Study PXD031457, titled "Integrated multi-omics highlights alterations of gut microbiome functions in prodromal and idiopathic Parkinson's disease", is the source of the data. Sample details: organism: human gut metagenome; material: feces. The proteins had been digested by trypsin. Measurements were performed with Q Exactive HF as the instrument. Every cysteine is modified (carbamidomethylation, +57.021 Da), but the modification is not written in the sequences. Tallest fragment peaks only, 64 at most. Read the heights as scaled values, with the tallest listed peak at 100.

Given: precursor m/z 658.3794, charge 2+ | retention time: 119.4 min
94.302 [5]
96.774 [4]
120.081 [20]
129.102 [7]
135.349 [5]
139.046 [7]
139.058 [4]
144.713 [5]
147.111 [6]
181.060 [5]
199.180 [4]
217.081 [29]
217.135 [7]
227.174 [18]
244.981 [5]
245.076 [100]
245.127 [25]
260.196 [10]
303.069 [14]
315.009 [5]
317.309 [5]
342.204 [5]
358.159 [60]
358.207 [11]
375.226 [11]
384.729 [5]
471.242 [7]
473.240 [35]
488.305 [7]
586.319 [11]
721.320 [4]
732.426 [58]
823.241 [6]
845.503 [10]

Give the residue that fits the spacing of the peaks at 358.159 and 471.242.
Difference 113.083, in line with leucine or isoleucine (L/I) (residue mass 113.084).

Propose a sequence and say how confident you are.
DELLIPFIDLK
Certainty: high, 99%

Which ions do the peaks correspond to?
120.081: immonium F | 129.102: y1-H2O | 147.111: y1 | 199.180: int. LL-CO | 217.081: a2 | 217.135: int. PF-CO | 227.174: int. LL | 245.076: b2 | 245.127: int. PF | 260.196: y2 | 342.204: int. IDL | 358.159: b3 | 358.207: int. IPF | 375.226: y3 | 471.242: b4 | 473.240: int. PFID | 488.305: y4 | 586.319: int. PFIDL | 732.426: y6 | 845.503: y7

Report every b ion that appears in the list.
b2, b3 and b4.

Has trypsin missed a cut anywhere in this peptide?
No, none.